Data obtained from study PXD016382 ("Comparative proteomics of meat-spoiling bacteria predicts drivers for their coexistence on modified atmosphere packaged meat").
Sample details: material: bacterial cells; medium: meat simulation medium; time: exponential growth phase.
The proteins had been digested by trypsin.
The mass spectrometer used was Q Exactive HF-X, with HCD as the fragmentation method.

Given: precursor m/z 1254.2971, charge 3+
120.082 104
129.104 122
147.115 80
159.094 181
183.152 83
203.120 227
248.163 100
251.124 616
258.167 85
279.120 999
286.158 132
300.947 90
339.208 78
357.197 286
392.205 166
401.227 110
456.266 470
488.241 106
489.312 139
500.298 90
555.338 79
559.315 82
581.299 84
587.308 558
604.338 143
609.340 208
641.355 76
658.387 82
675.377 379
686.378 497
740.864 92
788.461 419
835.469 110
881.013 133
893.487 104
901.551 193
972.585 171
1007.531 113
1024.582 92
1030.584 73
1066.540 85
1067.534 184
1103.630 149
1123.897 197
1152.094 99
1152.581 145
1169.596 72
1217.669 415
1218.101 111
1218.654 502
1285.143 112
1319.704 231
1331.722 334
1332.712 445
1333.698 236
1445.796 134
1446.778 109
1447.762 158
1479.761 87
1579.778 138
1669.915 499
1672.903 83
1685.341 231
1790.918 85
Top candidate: FMLPNAEYLIHQ[Deamidated]PMGGAVGGTQQTDMAIIADQLTK (prob. 45%); FMLPNAEYLIHQPMGGAVGGTQ[Deamidated]QTDMAIIADQLTK (prob. 15%); FMLPN[Deamidated]AEYLIHQPMGGAVGGTQQTDMAIIADQLTK (prob. 10%)
Peak labels for the first candidate: {"Imm-F": 120.082, "y(1)-H2O": 129.104, "y(1)": 147.115, "y(2)": 248.163, "a(2)": 251.124, "b(2)": 279.120, "b(3)": 392.205, "y(4)": 489.312, "y(5)-NH3": 587.308, "y(5)": 604.338, "y(6)": 675.377, "y(7)": 788.461, "y(8)": 901.551, "y(9)": 972.585, "y(10)": 1103.630, "y(32)³⁺": 1123.897, "y(23)²⁺": 1152.094, "y(11)": 1218.654, "y(25)²⁺": 1285.143, "y(12)": 1319.704, "y(13)": 1447.762, "y(28)²⁺": 1479.761, "y(32)²⁺": 1685.341, "y(17)": 1790.918}